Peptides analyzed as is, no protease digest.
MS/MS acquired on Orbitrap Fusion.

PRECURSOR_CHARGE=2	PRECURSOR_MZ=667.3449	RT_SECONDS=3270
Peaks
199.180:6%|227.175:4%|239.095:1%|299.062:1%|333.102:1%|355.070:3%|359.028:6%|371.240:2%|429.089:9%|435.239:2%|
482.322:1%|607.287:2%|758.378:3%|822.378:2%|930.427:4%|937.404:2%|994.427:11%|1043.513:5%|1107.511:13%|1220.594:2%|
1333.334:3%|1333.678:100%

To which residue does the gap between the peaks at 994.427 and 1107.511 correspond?
For a gap of 113.084, the match is leucine or isoleucine (L/I), with residue mass 113.084.

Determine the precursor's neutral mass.
Taking the proton mass 1.00728 off the m/z and then multiplying by 2 gives 1332.675 Da.

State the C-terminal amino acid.
M = methionine.

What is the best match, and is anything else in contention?
  ILLGDSQGDLRM(ox) (0.99)

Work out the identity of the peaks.
199.18 (a2); 227.18 (b2); 371.24 (y3-CH4SO); 435.24 (y3); 607.29 (y5); 758.38 (y7-CH4SO); 822.38 (y7); 930.43 (y9-CH4SO); 937.40 (y8); 994.43 (y9); 1043.51 (y10-CH4SO); 1107.51 (y10); 1220.59 (y11); 1333.68 (precursor)

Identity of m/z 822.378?
m/z 822.378 = y7; the last 7 residues (SQGDLRM), charge 1+.

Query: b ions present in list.
b2.

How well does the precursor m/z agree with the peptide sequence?
Since the calculated m/z is 667.3427, the error works out to +3.4 ppm.